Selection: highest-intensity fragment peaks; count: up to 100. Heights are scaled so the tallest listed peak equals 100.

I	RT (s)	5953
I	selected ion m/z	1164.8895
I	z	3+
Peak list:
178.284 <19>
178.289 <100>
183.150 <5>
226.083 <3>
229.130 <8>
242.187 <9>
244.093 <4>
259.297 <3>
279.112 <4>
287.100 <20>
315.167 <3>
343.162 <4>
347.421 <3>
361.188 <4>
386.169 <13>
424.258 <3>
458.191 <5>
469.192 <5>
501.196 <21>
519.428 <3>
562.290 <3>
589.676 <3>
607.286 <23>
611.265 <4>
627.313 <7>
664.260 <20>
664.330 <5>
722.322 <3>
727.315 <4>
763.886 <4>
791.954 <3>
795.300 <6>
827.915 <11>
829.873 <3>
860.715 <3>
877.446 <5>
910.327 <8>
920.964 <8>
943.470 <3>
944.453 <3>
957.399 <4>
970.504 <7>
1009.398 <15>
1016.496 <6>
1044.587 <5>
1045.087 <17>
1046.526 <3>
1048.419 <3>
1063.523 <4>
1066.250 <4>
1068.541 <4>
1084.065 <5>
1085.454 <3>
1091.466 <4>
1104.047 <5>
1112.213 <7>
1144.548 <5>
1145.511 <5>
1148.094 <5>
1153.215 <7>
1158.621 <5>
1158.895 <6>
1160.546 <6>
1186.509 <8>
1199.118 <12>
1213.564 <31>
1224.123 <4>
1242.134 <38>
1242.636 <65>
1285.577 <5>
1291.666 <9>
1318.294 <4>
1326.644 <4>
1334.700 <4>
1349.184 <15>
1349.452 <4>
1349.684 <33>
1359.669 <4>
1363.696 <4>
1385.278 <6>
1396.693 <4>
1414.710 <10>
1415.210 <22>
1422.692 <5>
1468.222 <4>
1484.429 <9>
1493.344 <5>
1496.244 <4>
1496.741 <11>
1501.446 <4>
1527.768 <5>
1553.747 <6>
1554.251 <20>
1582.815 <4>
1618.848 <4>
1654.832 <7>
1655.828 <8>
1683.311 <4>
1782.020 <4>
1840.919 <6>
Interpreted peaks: nothing assigned
Putative IDs: not identified

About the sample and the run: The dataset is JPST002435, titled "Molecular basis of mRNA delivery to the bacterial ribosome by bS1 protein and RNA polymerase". The sample was prepared from Escherichia coli. The sample: fraction: peptide SEC fraction 5. Digestion: trypsin. Instrument and fragmentation method: Orbitrap Fusion Lumos, HCD.